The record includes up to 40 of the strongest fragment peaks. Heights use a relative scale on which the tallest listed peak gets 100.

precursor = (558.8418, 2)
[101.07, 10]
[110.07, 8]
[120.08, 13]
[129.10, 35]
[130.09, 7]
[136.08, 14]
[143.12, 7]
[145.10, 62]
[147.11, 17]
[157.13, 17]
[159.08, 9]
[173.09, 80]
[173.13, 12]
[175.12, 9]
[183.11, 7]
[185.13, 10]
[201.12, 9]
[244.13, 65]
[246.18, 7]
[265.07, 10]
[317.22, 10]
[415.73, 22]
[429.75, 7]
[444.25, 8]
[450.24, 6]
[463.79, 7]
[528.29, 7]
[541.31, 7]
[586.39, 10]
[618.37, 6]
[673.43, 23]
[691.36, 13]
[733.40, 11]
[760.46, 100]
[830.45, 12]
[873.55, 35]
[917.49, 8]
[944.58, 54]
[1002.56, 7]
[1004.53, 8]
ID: TAALSSGLVAVK
Reliability: 0.99
Modified residues: none | Elemental formula: C49H89N13O16 | Theoretical neutral mass: 1115.6550 Da | Error: +12.5 ppm | Intensity explained: 75% | Backbone bonds with an ion: 8 of 11 | Observed mass: 1115.669 Da | Residues the ladder does not order: T1-A2, G7-V9
Ions assigned:
147.11	y1
246.18	y2
317.22	y3
586.39	y6
673.43	y7
760.46	y8
873.55	y9
944.58	y10
173.09	b2
244.13	b3
444.25	b5
129.10	y1-H2O
130.09	y1-NH3
463.79	y10-H2O(2+)
145.10	a2
157.13	int(AL-CO)
173.13	int(LS-CO)
183.11	int(LS-H2O)
185.13	int(AL)
201.12	int(LS)

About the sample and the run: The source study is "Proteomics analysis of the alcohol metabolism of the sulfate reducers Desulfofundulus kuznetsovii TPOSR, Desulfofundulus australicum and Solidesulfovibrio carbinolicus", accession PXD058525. The sample: material: cells; genotype: wild type; treatment: electron donor: methanol; dose: 20 mM; medium: sulfate basal medium with cobalt and vitamin B12; time: mid-exponential phase. Protein digestion was performed with trypsin. Precursors were fragmented using HCD; instrument: Orbitrap Exploris 480.